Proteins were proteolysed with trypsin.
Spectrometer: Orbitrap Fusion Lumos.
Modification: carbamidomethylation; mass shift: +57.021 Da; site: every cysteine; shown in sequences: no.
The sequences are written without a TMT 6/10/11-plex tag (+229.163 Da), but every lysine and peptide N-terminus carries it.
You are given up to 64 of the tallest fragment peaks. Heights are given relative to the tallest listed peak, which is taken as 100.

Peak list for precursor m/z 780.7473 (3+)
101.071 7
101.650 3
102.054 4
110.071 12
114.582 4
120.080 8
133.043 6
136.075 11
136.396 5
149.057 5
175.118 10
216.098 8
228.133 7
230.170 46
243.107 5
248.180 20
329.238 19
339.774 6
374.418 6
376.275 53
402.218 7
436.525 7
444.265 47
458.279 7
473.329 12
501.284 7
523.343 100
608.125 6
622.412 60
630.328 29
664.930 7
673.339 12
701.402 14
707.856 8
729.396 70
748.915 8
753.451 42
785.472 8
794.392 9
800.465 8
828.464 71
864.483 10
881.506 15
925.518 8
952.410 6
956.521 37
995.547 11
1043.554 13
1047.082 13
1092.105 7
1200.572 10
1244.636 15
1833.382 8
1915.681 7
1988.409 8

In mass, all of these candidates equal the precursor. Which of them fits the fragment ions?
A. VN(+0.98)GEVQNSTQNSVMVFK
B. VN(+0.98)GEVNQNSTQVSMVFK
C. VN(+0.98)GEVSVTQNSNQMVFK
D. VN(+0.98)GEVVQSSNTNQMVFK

VN(+0.98)GEVVQSSNTNQMVFK, listed as D.

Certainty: 99%
Fragment annotation: 376.28 -> y1, 523.34 -> y2, 622.41 -> y3, 753.45 -> y4, 881.51 -> y5, 995.55 -> y6, 329.24 -> b1, 444.27 -> b2, 501.28 -> b3, 630.33 -> b4, 729.40 -> b5, 828.46 -> b6, 956.52 -> b7, 1043.55 -> b8, 1244.64 -> b10, 864.48 -> y5-NH3, 701.40 -> a5, 800.47 -> a6, 216.10 -> int(QS), 228.13 -> int(VQ), 243.11 -> int(NQ), 101.07 -> imm Q, 102.05 -> imm E, 120.08 -> imm F, 230.17 -> cleaved tag